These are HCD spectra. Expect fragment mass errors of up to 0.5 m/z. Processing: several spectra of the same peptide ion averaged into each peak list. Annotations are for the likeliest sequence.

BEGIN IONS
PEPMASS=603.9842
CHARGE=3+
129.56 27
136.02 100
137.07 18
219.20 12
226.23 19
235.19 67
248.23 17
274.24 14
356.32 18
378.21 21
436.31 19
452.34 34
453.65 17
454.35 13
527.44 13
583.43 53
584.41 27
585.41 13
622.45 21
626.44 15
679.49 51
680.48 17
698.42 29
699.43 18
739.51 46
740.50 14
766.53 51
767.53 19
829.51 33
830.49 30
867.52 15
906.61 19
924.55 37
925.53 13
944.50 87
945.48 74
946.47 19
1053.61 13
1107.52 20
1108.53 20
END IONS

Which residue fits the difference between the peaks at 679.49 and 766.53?
The interval measures 87.04 and matches serine (S), residue mass 87.03.

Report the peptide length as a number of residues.
It has 18 residues.

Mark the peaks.
y2 (248.23) | y4 (452.34) | y6 (622.45) | y7 (679.49) | y8 (766.53) | y9 (867.52) | y10 (924.55) | b2 (226.23) | b4 (454.35) | b6 (626.44) | b7 (739.51) | y11-H2O (1053.61) | y11-H2O++ (527.44) | b4-H2O (436.31) | y7 13C (680.48) | b7 13C (740.50) | y8 13C (767.53) | y10 13C (925.53)

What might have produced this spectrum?
1) PKVEDGIFGTSGGIGFTK (confidence 99%)

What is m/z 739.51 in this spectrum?
m/z: 739.51 | Ion: b7 | Description: the first 7 residues (PKVEDGI), charge 1+